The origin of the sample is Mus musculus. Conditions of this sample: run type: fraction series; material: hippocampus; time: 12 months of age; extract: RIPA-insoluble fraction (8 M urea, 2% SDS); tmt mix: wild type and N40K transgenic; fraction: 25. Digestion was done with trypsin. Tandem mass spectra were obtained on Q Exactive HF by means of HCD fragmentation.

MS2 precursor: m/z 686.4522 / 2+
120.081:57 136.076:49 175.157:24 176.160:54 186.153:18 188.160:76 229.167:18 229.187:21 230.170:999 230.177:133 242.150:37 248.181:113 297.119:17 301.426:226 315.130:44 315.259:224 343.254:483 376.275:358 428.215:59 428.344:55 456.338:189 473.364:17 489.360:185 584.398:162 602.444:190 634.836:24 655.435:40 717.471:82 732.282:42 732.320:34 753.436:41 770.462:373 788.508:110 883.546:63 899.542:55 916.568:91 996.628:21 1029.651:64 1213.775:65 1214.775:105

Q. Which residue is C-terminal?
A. Lysine (K)

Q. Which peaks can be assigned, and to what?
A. 376.275 -> y1 +K[TMT6plex]; 489.360 -> y2 +L; 602.444 -> y3 +I; 717.471 -> y4 +D; 788.508 -> y5 +A; 916.568 -> y6 +Q; 1029.651 -> y7 +I; 343.254 -> b1 +[TMT6plex]-L; 456.338 -> b2 +I; 584.398 -> b3 +Q; 655.435 -> b4 +A; 770.462 -> b5 +D; 883.546 -> b6 +I; 996.628 -> b7 +L; 899.542 -> y6-NH3; 753.436 -> b5-NH3; 315.259 -> a1; 428.344 -> a2; 242.150 -> int(IQ); 315.130 -> int(QAD); 428.215 -> int(IQAD); 230.170 -> whole tag

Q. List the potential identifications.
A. [TMT6plex]-LIQADILK[TMT6plex] - very high, 99%